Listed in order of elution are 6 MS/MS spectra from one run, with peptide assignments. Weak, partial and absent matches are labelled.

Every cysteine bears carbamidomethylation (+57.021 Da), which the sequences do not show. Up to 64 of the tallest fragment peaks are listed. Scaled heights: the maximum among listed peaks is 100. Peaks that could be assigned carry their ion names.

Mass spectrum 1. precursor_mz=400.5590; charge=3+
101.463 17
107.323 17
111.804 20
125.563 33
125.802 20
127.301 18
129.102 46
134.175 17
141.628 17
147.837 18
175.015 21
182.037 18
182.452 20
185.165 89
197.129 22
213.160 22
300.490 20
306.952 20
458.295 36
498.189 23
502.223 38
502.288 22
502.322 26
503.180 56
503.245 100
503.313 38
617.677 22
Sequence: none found

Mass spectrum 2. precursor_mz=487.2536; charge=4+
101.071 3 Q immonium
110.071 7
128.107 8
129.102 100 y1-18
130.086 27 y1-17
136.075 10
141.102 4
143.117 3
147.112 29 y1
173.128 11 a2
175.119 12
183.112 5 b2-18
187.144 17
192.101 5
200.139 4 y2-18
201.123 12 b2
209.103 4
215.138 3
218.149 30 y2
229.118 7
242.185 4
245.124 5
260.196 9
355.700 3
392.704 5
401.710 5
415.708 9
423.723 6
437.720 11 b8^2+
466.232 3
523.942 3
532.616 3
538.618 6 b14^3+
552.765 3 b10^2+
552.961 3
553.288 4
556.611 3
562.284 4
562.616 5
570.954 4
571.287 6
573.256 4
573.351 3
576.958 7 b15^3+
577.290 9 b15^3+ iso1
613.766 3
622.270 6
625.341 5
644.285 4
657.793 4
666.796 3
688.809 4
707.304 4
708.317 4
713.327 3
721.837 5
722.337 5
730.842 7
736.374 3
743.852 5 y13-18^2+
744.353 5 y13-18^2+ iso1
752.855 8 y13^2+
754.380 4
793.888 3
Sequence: VTIKPAPETEKRPQDAK with a calcium ion in place of two protons (+37.947 Da); the site is not settled 40%

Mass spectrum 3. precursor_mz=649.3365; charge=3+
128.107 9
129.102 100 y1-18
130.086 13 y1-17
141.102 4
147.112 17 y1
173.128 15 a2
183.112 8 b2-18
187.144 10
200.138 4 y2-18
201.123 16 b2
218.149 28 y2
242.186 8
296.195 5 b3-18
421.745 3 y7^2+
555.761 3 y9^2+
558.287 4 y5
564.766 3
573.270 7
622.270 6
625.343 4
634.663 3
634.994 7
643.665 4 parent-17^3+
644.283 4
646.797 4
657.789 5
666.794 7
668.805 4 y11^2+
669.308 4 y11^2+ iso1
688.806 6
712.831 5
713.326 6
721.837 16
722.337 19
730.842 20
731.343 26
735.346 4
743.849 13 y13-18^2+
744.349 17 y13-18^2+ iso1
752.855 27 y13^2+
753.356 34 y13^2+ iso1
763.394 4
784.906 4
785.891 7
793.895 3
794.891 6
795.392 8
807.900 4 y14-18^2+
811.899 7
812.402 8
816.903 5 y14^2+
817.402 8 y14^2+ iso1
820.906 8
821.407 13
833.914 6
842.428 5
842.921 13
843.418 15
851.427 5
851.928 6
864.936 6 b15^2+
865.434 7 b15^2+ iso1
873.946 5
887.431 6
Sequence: VTIKPAPETEKRPQDAK plus a calcium ion in place of two protons (+37.947 Da), site not determined 90%
Taxon: Homo sapiens

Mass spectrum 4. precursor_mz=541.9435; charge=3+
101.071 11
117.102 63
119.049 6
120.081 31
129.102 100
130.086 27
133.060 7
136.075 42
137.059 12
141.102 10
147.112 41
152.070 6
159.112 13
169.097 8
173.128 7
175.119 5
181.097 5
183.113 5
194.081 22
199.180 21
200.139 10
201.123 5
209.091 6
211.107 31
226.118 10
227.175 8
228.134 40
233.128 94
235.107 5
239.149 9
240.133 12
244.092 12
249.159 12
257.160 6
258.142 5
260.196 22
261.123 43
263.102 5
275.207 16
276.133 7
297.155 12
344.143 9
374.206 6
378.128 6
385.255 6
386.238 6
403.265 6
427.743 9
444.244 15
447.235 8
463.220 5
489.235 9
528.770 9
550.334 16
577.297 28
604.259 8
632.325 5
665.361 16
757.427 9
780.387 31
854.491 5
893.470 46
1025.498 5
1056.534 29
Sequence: unassigned

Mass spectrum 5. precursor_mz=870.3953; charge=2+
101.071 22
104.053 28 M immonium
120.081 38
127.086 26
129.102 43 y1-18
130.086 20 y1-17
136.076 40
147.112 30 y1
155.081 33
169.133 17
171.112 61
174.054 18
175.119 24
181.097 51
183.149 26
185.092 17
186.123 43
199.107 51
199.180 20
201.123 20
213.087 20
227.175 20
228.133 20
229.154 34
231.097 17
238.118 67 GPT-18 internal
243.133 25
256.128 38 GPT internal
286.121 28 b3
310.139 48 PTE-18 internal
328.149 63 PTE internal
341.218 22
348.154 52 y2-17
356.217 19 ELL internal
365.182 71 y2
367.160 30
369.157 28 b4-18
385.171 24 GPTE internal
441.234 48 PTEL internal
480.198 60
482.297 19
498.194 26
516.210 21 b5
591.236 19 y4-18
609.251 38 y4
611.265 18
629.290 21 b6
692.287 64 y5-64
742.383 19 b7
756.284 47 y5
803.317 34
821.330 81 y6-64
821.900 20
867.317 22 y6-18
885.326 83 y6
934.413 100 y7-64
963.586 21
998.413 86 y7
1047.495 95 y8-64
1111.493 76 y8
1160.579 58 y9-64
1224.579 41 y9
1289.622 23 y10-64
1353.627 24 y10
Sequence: MGPTELLIEM(ox)EDW(diox)K 90%
Modifications: oxidation on M10 and dioxidation on W13
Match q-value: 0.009
Taxon: Homo sapiens

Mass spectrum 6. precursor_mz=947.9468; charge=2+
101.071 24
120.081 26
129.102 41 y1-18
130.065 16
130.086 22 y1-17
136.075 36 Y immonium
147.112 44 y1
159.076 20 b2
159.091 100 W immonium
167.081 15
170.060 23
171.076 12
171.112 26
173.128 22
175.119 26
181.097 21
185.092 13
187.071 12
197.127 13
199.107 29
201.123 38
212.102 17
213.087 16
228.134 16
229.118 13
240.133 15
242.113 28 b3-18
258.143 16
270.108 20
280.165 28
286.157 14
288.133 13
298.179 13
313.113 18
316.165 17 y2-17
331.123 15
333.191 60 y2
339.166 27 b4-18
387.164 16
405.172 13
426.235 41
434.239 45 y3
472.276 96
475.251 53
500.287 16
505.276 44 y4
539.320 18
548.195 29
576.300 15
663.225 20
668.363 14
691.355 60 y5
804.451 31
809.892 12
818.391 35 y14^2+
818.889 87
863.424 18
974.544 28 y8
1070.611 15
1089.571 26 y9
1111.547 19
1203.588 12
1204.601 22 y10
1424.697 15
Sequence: ASTPNGYDN(deam)GIIWATWK 99%
Modifications: deamidation on N9
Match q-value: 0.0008
Taxon: Homo sapiens

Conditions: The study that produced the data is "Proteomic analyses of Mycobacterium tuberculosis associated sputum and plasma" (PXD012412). Species in the dataset: Mycobacterium tuberculosis and Homo sapiens. The digesting enzyme was trypsin. Data were collected with HCD fragmentation on Q Exactive.